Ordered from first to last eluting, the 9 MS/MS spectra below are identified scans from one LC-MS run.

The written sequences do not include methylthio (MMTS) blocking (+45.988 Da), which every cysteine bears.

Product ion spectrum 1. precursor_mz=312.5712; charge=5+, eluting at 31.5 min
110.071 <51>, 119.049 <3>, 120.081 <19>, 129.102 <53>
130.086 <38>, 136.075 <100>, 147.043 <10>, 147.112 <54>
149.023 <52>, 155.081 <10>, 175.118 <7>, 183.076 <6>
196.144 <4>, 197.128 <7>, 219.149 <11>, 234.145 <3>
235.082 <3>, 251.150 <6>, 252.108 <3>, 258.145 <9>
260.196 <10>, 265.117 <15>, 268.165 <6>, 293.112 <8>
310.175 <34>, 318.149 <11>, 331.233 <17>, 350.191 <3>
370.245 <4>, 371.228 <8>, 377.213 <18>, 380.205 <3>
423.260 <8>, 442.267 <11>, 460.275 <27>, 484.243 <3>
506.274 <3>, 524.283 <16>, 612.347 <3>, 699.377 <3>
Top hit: VKNHLHMSSHQLK
Posterior probability: 90%
Annotation:
110.071 → immonium H
129.102 → y1-H2O
130.086 → y1-NH3
147.112 → y1
260.196 → y2
350.191 → y6++
370.245 → y3-H2O
371.228 → y3-NH3
380.205 → internal KNH
484.243 → y8++
612.347 → y5
699.377 → y6

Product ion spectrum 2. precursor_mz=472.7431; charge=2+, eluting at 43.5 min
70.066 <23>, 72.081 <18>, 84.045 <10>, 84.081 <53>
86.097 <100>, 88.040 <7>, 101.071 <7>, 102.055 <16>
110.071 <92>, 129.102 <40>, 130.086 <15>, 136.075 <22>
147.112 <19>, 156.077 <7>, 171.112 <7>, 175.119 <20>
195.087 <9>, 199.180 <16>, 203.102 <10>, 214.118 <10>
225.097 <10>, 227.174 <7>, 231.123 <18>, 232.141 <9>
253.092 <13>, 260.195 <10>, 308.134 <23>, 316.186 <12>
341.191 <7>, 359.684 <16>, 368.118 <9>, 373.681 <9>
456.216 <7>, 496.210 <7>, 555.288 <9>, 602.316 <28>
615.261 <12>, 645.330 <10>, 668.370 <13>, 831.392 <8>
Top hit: LGEGQIDGR
Posterior probability: 99%
Annotation:
84.045 → immonium E-H2O
86.097 → immonium L/I
88.040 → immonium D
101.071 → immonium Q
102.055 → immonium E
171.112 → b2
175.119 → y1
232.141 → y2
645.330 → y6
831.392 → y8

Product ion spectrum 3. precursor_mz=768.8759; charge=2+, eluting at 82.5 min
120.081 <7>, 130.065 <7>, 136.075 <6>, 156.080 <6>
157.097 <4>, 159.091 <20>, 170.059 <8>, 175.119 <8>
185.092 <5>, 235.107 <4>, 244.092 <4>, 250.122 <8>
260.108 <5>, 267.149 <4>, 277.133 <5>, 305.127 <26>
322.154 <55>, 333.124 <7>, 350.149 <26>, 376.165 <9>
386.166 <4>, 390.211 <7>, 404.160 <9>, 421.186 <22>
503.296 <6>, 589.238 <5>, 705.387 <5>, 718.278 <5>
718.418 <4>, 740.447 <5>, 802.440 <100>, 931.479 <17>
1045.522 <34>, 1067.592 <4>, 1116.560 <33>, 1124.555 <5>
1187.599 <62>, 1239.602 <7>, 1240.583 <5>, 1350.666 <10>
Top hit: WYAANEPTTLTNR
Posterior probability: 99%
Annotation:
136.075 → immonium Y
159.091 → immonium W
175.119 → y1
235.107 → internal YA
244.092 → internal NE
322.154 → a2
350.149 → b2
386.166 → internal AANE
390.211 → y3
421.186 → b3
503.296 → y4
589.238 → b5-NH3
705.387 → y6
718.278 → b6-NH3
802.440 → y7
931.479 → y8
1045.522 → y9
1116.560 → y10
1187.599 → y11
1350.666 → y12

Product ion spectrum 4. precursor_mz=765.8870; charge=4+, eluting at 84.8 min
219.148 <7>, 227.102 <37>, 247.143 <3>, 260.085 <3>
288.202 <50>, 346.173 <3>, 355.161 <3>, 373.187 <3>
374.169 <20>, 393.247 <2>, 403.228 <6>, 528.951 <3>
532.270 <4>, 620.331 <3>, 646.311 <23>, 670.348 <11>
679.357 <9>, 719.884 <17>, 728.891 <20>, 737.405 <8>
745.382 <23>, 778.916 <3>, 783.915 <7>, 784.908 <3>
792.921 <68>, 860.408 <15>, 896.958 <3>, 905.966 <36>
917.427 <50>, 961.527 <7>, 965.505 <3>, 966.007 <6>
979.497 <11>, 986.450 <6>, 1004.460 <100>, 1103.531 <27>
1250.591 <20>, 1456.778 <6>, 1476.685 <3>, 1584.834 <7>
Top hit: KIFHQHGIHSATVQPEFVSGDVNEDIR
Posterior probability: 99%
Annotation:
219.148 → internal FV-CO
227.102 → internal PE
247.143 → internal FV
260.085 → internal SGD
288.202 → y2
355.161 → internal QPE
374.169 → internal PEF
403.228 → y3
528.951 → b14+++
532.270 → y4
646.311 → y5
670.348 → b12-H2O++
679.357 → b12++
719.884 → b13-H2O++
728.891 → b13++
745.382 → y6
783.915 → b14-H2O++
792.921 → b14++
860.408 → y7
896.958 → b16-H2O++
905.966 → b16++
917.427 → y8
961.527 → b8
979.497 → b17++
986.450 → y9-H2O
1004.460 → y9
1103.531 → y10
1250.591 → y11
1456.778 → b13
1476.685 → y13
1584.834 → b14

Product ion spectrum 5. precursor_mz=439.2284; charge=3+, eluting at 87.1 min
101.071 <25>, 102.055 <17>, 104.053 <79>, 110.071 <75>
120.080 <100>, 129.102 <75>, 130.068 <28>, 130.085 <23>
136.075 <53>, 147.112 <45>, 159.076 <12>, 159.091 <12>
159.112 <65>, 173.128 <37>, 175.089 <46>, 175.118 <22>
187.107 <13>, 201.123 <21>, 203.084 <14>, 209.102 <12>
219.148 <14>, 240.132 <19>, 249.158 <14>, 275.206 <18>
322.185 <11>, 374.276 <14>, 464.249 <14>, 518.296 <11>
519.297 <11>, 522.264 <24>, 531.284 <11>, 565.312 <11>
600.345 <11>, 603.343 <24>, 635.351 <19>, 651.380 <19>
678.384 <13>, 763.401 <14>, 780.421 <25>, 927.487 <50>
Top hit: MASVFENYVKK
Posterior probability: 99%
Annotation:
102.055 → immonium E
104.053 → immonium M
120.080 → immonium F
129.102 → y1-H2O
130.085 → y1-NH3
136.075 → immonium Y
147.112 → y1
159.076 → internal AS
159.112 → internal SV-CO
175.089 → a2
187.107 → internal SV
203.084 → b2
275.206 → y2
374.276 → y3
464.249 → y7++
651.380 → y5
763.401 → y6-NH3
780.421 → y6
927.487 → y7

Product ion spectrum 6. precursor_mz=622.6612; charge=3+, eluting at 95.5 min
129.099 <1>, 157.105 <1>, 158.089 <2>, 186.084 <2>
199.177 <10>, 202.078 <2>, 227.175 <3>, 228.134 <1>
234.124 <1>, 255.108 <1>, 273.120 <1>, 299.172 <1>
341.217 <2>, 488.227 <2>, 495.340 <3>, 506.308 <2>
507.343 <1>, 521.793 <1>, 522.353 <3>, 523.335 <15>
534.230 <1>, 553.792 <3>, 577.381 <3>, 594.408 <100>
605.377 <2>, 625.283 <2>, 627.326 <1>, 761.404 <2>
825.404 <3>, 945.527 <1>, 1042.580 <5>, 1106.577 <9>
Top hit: LLNASNFPAITVHGHM(+15.99)K
Posterior probability: 90%
Annotation:
227.175 → b2
341.217 → b3
488.227 → y4
521.793 → y10-CH4SO++
553.792 → y10++
625.283 → y5
627.326 → y11++
761.404 → y7-CH4SO
825.404 → y7
945.527 → y9-CH4SO
1042.580 → y10-CH4SO
1106.577 → y10

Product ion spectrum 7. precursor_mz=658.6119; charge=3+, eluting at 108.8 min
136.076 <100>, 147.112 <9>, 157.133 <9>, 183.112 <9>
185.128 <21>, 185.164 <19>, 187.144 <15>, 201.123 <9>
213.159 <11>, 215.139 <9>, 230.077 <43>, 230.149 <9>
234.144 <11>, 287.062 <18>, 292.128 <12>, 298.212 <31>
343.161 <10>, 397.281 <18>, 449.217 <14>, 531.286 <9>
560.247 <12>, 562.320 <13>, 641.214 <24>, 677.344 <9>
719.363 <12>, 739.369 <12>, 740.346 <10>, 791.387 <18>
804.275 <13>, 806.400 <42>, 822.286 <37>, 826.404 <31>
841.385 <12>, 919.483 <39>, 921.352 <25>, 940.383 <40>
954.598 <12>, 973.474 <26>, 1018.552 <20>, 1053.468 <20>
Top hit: HCPSSTYVICNDTNLSK
Posterior probability: 99%
Annotation:
136.076 → immonium Y
147.112 → y1
183.112 → internal LS-H2O
185.164 → internal VI-CO
201.123 → internal LS
213.159 → internal VI
230.077 → internal ND
234.144 → y2
287.062 → b2
562.320 → y5
641.214 → b6-H2O
677.344 → y6
791.387 → y7
804.275 → b7-H2O
822.286 → b7
921.352 → b8
940.383 → y8
1053.468 → y9

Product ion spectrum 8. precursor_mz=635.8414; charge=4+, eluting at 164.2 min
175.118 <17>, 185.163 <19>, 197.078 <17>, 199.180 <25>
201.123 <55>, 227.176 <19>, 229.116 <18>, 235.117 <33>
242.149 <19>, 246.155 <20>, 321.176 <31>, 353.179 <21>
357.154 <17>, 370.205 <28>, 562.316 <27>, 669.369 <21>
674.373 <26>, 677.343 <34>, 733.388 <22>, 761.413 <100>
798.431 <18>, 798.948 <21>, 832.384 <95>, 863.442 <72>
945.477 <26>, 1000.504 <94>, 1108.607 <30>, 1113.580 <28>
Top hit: MKESVQEIIQQLIHSVDLQSSK
Posterior probability: 90%
Annotation:
199.180 → internal II-CO
201.123 → internal DL-CO
227.176 → internal II
229.116 → internal DL
242.149 → internal IQ
321.176 → y3
370.205 → internal IQQ
562.316 → y5
677.343 → y6
733.388 → y13-NH3++
798.431 → y14++
832.384 → b7
863.442 → y8
945.477 → b8
1000.504 → y9
1113.580 → y10

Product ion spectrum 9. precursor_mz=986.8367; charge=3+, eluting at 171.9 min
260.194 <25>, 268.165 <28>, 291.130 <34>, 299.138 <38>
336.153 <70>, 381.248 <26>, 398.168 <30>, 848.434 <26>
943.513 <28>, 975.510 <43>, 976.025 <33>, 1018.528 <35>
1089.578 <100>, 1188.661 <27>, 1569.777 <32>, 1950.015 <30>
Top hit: TAYYSFYLPVALAM(+15.99)YVAGITDEKDLK
Posterior probability: 90%
Annotation:
260.194 → y2
268.165 → internal PVA
336.153 → b3
381.248 → internal LPVA
398.168 → internal AYY
848.434 → y7
943.513 → y8-H2O
975.510 → y18++
1018.528 → y9
1089.578 → y10
1188.661 → y11
1569.777 → y14
1950.015 → y18

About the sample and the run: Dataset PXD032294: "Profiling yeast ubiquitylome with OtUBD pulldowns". The biological material was derived from Saccharomyces cerevisiae. The study tests an affinity resin built from a high-affinity ubiquitin-binding domain (OtUBD) for enriching ubiquitylated proteins from budding yeast lysates. One experiment compares OtUBD resin with a control resin under native and denaturing lysis. A second compares OtUBD-enriched ubiquitylomes of wild-type yeast with E3 ligase deletion strains (bre1Δ, pib1Δ) by label-free quantitation. Digestion protease: trypsin. The instrument in this experiment was Q Exactive.